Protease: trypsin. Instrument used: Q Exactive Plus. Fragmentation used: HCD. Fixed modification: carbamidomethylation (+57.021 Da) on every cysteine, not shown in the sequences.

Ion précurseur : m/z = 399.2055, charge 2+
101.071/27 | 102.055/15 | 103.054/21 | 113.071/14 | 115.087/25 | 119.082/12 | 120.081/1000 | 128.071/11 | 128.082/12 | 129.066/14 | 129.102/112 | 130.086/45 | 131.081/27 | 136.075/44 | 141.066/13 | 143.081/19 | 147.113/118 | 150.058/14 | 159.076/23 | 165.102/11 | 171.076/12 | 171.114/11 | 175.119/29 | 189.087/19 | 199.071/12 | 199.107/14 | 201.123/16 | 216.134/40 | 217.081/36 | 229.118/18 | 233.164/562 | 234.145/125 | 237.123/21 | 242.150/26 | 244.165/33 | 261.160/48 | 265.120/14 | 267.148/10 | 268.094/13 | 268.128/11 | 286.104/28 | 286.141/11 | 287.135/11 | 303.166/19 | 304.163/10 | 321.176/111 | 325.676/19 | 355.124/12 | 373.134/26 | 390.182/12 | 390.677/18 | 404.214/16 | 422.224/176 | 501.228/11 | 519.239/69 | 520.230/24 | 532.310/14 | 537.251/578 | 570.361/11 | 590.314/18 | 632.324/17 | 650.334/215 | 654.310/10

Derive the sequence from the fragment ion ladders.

The precursor ion at m/z 399.2055 carries charge 2+, so its neutral mass is 796.396 Da.

y series, reading in from the C-terminus, initial value water plus a proton (19.018):
y1 147.113: +128.095 = K
y2 234.145: +87.032 = S
y3 321.176: +87.031 = S
y4 422.224: +101.048 = T
y5 537.251: +115.027 = D
y6 650.334: +113.083 = L/I
Going from the last y ion to the whole peptide (MH+): 147.07 = F

Sequence matched: FIDTSSK (theoretical mass 796.397 Da). Telling L from I takes more than these masses.

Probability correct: 99%
Identified fragments: 120.081: immonium F, 129.102: y1-H2O, 130.086: y1-NH3, 147.113: y1, 171.076: internal-TS-H2O, 189.087: internal-TS, 199.071: internal-DT-H2O, 201.123: internal-ID-CO, 216.134: y2-H2O, 217.081: internal-DT, 229.118: internal-ID, 233.164: a2, 234.145: y2, 261.160: b2, 303.166: y3-H2O, 321.176: y3, 404.214: y4-H2O, 422.224: y4, 519.239: y5-H2O, 537.251: y5, 632.324: y6-H2O, 650.334: y6